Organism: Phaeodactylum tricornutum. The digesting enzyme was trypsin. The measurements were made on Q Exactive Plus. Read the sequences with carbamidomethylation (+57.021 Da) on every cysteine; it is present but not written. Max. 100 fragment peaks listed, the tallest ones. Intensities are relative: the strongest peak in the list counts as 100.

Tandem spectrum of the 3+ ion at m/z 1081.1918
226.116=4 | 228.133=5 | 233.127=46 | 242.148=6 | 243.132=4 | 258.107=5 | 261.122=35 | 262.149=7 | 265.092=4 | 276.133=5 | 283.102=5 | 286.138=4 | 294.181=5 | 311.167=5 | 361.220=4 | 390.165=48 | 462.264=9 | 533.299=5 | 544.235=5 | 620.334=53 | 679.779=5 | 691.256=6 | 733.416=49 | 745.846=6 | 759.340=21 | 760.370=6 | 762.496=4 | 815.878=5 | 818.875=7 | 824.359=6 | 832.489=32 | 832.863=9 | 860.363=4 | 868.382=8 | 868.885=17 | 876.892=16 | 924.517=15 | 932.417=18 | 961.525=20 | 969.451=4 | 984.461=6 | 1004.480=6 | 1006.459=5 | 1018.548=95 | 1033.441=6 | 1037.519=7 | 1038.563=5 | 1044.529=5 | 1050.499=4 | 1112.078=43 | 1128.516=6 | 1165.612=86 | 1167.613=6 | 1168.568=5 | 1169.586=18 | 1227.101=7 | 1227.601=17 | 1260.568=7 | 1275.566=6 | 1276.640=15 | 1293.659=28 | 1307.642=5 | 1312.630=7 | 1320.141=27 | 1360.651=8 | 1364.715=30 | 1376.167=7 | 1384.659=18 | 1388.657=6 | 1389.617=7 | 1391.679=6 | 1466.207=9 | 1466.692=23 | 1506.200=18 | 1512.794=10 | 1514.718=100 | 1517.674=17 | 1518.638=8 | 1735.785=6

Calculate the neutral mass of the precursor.
3240.554 Da = 3 × (m/z − 1.00728).

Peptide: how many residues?
The peptide is 28 residues long.

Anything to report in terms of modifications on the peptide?
No, none to report.

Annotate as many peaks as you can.
228.133 (internal-LN) | 233.127 (internal-PY-CO) | 258.107 (internal-QE) | 261.122 (internal-PY) | 262.149 (y2) | 276.133 (internal-QF) | 286.138 (internal-GEV) | 311.167 (b3) | 361.220 (y3) | 390.165 (internal-PYE) | 462.264 (y4) | 533.299 (y5) | 620.334 (y6) | 733.416 (y7) | 832.489 (y8) | 961.525 (y9) | 1018.548 (y10) | 1112.078 (y20++) | 1165.612 (y11) | 1169.586 (y21++) | 1227.101 (y22++) | 1227.601 (y22++ 13C) | 1276.640 (y12-NH3) | 1293.659 (y12) | 1320.141 (y23++) | 1364.715 (y13) | 1376.167 (y24-NH3++) | 1384.659 (y24++) | 1466.207 (y25++) | 1506.200 (y26-NH3++) | 1514.718 (y26++)

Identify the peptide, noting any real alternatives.
NVPYEWDDARLNQEFAQFGEVLSATVSR
Match probability: 99%
Competing matches: nothing close

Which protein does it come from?
RRM domain-containing protein (PTTT1_LOCUS36835, A0A8J9T1G1), residues 222 to 249.

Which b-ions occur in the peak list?
b3.

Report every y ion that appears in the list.
y2, y3, y4, y5, y6, y7, y8, y9, y10, y11, y12, y13, y20, y21, y22, y23, y24, y25 and y26.